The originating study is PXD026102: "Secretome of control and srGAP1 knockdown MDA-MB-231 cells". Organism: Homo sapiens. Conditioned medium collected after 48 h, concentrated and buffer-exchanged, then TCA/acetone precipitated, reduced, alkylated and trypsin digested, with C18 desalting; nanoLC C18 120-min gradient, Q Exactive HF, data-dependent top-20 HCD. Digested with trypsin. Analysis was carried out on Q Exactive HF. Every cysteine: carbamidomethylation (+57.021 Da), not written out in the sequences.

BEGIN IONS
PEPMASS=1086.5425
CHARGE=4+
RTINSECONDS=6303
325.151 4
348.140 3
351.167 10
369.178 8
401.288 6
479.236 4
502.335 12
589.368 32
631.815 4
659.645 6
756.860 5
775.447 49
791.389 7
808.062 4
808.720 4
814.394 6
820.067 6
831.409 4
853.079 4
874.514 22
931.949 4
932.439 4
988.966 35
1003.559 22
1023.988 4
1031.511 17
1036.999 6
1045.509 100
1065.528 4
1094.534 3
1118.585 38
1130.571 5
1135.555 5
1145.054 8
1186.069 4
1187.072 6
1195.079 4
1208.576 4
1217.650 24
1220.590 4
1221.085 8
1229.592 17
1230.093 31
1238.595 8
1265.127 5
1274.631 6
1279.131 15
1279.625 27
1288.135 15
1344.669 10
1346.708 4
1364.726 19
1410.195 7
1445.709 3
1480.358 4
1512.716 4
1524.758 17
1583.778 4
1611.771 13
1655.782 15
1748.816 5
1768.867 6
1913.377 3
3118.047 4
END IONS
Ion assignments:
mz,ion
401.29,y3 +LLR
502.34,y4 +T
589.37,y5 +S
775.45,y6 +W
874.51,y7 +V
1003.56,y8 +E
1118.59,y9 +D
1217.65,y10 +V
1364.73,y11 +F
1524.76,y12 +C
1655.78,y13 +M
1768.87,y14 +I
1512.72,b14
756.86,b14++
1611.77,b15 +V
1748.82,b16 +H
931.95,b17++ +N
988.97,b18++ +N
659.65,b18+++
1045.51,b19++ +L
1195.08,b22++ +PTT
1238.60,b23++ +S
1288.14,b24++ +V
1344.67,b25++ +I
1410.20,b26++ +M
1346.71,y11-H2O
1037.00,b19-NH3++
1135.56,b21-H2O++
1186.07,b22-H2O++
1229.59,b23-H2O++
1230.09,b23-NH3++
1279.13,b24-H2O++
1279.63,b24-NH3++
1583.78,a15
479.24,int HNNL
Sequence: AIEDTRPAGCAEQLVHNNLPTTSVIMCFVDEVWSTLLR - secure
Chemical formula: C188H300N52O60S3
Explained intensity: 79%
Bond coverage: 20 of 37
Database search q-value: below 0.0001
Species: Homo sapiens
Neutral mass: 4342.141 Da